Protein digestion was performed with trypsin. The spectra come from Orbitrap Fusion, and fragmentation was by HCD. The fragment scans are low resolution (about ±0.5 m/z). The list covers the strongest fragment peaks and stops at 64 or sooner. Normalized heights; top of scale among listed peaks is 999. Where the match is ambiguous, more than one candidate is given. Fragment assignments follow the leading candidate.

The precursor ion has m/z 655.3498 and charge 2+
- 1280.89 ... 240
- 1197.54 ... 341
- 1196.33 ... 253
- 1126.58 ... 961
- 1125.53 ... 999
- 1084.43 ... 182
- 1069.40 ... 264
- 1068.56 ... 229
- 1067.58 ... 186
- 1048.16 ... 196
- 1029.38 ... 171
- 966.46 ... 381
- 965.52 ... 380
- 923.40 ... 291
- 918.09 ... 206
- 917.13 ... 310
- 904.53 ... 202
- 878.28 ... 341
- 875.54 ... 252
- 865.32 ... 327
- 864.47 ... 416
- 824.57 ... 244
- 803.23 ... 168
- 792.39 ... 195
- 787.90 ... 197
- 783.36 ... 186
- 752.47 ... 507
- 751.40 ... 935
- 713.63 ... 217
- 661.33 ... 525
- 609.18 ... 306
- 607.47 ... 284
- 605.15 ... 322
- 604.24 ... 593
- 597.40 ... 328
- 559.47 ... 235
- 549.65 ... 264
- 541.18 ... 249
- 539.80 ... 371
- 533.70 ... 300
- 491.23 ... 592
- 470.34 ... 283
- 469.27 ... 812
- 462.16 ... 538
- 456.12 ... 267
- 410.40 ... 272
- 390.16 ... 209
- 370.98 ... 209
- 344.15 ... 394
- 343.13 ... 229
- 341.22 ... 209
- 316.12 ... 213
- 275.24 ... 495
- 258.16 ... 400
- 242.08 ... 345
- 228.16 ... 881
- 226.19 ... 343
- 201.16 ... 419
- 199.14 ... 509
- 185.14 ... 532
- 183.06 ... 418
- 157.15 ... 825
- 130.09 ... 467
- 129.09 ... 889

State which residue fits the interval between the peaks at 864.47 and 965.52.
Spacing 101.05 -> threonine (T), residue mass 101.05.

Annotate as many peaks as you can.
y4	390.16
y5 +T	491.23
y6 +I	604.24
y7 +F	751.40
y8 +L	864.47
y9 +T	965.52
y10 +C	1068.56
y11 +G	1125.53
b2 +LA	185.14
b3 +G	242.08
y3-NH3	316.12
b6-H2O	541.18
a2	157.15
y7 M+1	752.47

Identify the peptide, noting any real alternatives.
LAGCTLFITGASR - 0.99

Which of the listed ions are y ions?
y4, y5, y6, y7, y8, y9, y10 and y11.